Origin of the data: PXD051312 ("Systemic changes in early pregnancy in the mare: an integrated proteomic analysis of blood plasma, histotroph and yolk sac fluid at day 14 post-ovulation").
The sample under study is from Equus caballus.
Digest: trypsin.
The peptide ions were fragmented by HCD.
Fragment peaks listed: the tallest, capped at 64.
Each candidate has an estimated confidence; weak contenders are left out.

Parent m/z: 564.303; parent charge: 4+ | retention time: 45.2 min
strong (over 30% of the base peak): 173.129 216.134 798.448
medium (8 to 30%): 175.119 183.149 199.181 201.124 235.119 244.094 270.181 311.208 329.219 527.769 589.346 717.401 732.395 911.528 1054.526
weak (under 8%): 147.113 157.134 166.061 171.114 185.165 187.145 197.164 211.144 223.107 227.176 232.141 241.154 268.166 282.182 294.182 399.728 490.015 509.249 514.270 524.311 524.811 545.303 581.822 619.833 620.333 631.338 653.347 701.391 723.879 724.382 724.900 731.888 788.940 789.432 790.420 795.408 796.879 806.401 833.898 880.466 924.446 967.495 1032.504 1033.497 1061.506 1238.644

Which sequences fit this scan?
SLPHENKPLALSSYQTNKAR
Reliability: confident, 99%

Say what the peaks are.
175.119: y1
589.346: y5
717.401: y6
880.466: y7
967.495: y8
1054.526: y9
527.769: y9++
1238.644: y11
619.833: y11++
724.900: y13++
788.940: y14++
490.015: y17++++
201.124: b2
173.129: a2
270.181: a3
282.182: int PLA
509.249: int HENK
620.333: y11++ isotope
Probable co-eluting peptide: SKLPGIVAEGR/2 at m/z 563.83, with b2 216.134, y2 232.141, b3 329.219, y7 701.391, y8 798.448, y9 911.528